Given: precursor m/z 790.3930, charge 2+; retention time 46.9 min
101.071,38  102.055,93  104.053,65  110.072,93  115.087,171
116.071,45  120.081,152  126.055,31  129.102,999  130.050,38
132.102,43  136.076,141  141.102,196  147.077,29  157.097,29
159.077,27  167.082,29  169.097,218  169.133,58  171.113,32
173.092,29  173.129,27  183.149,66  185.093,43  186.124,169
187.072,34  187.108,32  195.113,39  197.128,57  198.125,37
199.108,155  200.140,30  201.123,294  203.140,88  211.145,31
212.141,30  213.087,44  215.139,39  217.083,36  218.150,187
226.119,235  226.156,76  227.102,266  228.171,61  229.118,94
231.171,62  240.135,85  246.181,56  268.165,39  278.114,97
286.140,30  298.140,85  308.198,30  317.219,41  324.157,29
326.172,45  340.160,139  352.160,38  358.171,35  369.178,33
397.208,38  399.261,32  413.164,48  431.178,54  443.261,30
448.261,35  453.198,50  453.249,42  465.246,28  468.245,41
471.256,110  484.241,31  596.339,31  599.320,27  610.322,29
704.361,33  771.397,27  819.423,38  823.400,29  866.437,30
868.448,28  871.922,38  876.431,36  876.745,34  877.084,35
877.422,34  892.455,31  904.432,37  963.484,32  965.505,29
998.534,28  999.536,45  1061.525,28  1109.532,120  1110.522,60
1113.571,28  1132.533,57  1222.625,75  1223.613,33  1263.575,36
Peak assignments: 218.150 = y2 +KA; 317.219 = y3 +V; 448.261 = y4 +M; 866.437 = y8; 1109.532 = y11 +GAD; 1222.625 = y12 +I; 704.361 = y14²⁺ +GK; 358.171 = b4; 471.256 = b5 +I; 599.320 = b7 +GA; 1132.533 = b12; 1263.575 = b13 +M; 200.140 = y2-H2O; 201.123 = y2-NH3; 340.160 = b4-H2O; 453.249 = b5-H2O; 443.261 = a5; 102.055 = imm. E; 104.053 = imm. M; 120.081 = imm. F
Assignment: GDGKIGADEFAAMVKA - 99%
PTMs: none
Molecular formula: C68H110N18O23S
Calculated mass: 1578.7712 Da
Precursor error: +0.2 ppm
Intensity explained: 23%
Cleavages seen: 8 of 15
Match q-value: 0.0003
Protein match: Parvalbumin (D2KQG1)
Position in protein: 94-109
Order taken from the database: G1-D2, G3-K4, G6-A7, E9-A12, K15-A16

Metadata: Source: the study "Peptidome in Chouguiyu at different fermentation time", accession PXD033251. The sample was taken from Siniperca chuatsi. The study profiles the peptidome of Chouguiyu, a traditional fermented mandarin fish, after 0, 4 and 8 days of fermentation, with three samples per time point. It aims to identify ACE inhibitory peptides, their precursor proteins, and the microbes whose proteases may form them. Fish homogenised in 0.01 M HCl, ethanol precipitation of protein, desalting, lyophilisation, Oasis HLB and MCX cleanup; Easy-nLC 1200 C18 90 min gradient, Q Exactive HF-X positive mode, m/z 350-1500, data-dependent top-20 MS/MS. Sample details: material: fermented fish (Chouguiyu); treatment: spontaneous fermentation; time: 8 days fermentation; extract: peptide extract (0.01 M HCl, ethanol deproteinised). No digest: the peptides were measured without adding a protease. Fragment ions were generated by HCD.